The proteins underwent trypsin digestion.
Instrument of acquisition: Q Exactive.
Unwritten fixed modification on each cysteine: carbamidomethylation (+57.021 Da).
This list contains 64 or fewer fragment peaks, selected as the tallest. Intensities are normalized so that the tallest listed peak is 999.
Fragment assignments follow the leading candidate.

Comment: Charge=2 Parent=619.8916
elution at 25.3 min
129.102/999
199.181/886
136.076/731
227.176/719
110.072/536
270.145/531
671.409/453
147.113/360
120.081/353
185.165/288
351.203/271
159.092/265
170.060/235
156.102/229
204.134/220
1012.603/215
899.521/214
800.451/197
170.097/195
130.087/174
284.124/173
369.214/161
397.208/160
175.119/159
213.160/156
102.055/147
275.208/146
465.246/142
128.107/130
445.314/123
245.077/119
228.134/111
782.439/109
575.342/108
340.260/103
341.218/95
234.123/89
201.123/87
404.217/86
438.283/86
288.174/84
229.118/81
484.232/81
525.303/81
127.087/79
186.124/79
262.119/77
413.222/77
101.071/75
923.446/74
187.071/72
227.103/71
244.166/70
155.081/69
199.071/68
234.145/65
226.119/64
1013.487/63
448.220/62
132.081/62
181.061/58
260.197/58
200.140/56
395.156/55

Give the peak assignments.
147.113 y1 +K
275.208 y2 +K
445.314 y4 +GI
671.409 y6 +PE
800.451 y7 +E
899.521 y8 +V
1012.603 y9 +L
227.176 b2 +LL
340.260 b3 +L
129.102 y1-H2O
130.087 y1-NH3
782.439 y7-H2O
199.181 a2
284.124 internal PEG
397.208 internal PEGI
525.303 internal PEGIK
102.055 immonium E

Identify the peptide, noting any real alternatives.
LLLVEPEGIKK (near certain, 99%)

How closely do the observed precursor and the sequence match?
That is an error of +3.3 ppm, since the calculated m/z is 619.8896.

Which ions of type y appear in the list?
y1, y2, y4, y6, y7, y8 and y9.